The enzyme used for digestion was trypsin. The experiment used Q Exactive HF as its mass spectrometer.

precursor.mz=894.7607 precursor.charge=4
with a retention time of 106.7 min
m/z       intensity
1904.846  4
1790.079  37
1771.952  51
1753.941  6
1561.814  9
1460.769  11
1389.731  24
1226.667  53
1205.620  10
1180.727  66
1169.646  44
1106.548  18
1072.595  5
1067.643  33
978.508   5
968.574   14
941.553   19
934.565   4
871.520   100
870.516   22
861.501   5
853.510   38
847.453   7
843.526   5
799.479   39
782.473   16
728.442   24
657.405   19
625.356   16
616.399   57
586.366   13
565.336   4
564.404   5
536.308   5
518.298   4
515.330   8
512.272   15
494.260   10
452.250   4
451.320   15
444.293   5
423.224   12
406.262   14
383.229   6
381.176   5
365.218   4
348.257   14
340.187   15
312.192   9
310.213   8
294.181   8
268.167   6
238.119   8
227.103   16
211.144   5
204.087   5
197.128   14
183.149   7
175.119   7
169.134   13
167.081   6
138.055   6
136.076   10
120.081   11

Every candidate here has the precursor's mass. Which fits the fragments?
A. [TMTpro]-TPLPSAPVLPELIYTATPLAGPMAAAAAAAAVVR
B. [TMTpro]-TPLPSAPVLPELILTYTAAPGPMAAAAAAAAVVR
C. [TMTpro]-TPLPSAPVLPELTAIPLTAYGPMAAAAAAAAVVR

C, [TMTpro]-TPLPSAPVLPELTAIPLTAYGPMAAAAAAAAVVR. b and y ions matched: 18 for A, 18 for B and 22 for C.

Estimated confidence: confident
Identified fragments:
y1 175.119
y4 444.293
y5 515.330
y6 586.366
y7 657.405
y8 728.442
y9 799.479
y10 870.516
y11 941.553
y12 1072.595
y13 1169.646
y14 1226.667
y15 1389.731
y16 1460.769
y17 1561.814
y19 1771.952
b1 406.262
b3 616.399
b6 871.520
b7 968.574
b8 1067.643
b9 1180.727
y19-H2O 1753.941
b5-H2O 782.473
b6-H2O 853.510
a6 843.526
internal-PV-CO 169.134
internal-PL-CO 183.149
internal-PV 197.128
internal-PL 211.144
internal-PE 227.103
internal-APV 268.167
internal-PLT-H2O 294.181
internal-PVL 310.213
internal-PLT 312.192
internal-LPE 340.187
internal-TAIP 383.229
internal-PSAPV 452.250
internal-PELTA 512.272
internal-PVLPE 536.308
internal-PSAPVL 565.336
internal-PELTAI 625.356
Imm-Y 136.076